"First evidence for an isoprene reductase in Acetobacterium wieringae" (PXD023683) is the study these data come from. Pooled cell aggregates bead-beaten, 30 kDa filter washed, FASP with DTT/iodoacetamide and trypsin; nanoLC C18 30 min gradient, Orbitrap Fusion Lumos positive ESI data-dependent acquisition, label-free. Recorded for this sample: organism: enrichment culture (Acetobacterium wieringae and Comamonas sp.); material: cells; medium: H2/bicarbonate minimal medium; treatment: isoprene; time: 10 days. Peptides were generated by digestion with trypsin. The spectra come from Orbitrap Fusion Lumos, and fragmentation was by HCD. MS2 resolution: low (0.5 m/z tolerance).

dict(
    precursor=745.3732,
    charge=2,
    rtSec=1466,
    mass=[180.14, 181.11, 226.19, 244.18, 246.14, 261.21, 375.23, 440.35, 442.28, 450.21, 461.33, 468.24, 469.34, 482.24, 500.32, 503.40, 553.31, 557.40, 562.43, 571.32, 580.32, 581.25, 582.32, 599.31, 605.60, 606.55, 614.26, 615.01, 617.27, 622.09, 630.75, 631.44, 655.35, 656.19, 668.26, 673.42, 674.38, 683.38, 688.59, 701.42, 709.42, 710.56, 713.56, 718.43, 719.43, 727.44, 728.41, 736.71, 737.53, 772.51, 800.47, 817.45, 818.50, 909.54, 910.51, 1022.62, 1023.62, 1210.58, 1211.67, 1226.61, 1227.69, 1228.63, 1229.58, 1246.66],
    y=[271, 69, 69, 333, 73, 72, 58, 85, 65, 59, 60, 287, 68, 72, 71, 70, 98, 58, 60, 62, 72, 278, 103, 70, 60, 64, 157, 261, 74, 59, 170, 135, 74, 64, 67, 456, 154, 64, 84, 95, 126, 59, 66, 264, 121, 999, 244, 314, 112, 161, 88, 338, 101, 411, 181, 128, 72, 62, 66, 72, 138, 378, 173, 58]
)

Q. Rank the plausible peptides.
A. {"NDTHIHVPSGSTPK": "99%"}

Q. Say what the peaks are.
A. y7 at 673.42; y9 at 909.54; b12-H2O at 1228.63; b7 at 817.45; y2 at 244.18; p-H2O^2 at 736.71; b4 at 468.24; b5 at 581.25; b6 at 718.43; y9 M+1 at 910.51; y12^2 at 630.75; y8 at 772.51; y7 M+1 at 674.38; y10 at 1022.62; b6 M+1 at 719.43; b5 M+1 at 582.32; b7 M+1 at 818.50; a5 at 553.31; b6-NH3 at 701.42; b7-NH3 at 800.47; a4 at 440.35; y13^2 at 688.59; y7-H2O at 655.35; y11^2 at 580.32; y10 M+1 at 1023.62; y2-H2O at 226.19; b4 M+1 at 469.34; y11-H2O^2 at 571.32; b4-H2O at 450.21; b12 at 1246.66

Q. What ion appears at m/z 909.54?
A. That's y9 at m/z 909.54, in other words the last 9 residues (HVPSGSTPK), charge 1+.

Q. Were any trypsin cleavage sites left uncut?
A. No, none.

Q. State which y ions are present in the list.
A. y2, y7, y8, y9, y10, y11, y12 and y13.